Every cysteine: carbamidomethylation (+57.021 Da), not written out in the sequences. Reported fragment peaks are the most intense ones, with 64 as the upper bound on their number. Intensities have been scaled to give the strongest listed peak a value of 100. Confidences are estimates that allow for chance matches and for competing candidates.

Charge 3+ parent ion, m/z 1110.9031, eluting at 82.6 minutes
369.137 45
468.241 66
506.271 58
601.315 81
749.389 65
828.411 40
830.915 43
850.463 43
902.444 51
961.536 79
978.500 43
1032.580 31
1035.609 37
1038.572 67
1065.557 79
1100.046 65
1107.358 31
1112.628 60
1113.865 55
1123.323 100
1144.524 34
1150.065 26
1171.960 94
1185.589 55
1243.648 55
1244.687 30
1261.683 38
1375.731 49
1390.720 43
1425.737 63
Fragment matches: 601.32 (y10²⁺), 749.39 (b6), 828.41 (y7), 961.54 (b8), 978.50 (y17²⁺), 1032.58 (b9), 1038.57 (y9), 1150.07 (y20²⁺), 1185.59 (y21²⁺), 1261.68 (b11), 1375.73 (b12)
Proposed sequence: LDLPYFVLATQNPIEQEGTYPLPEAQLDR
Chance of being right: 90%
Mods: none | Mass error: +1.6 ppm | Residues whose order the peaks leave open: L1-F6, V7-L8, T10-Q11, P13-T19, P21-L22, P23-R29

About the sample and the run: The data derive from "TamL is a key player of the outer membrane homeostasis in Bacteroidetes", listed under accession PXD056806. The specimen is from Flavobacterium johnsoniae. Sample details: medium: CYE medium. The protease here was trypsin. Instrument | timsTOF Pro.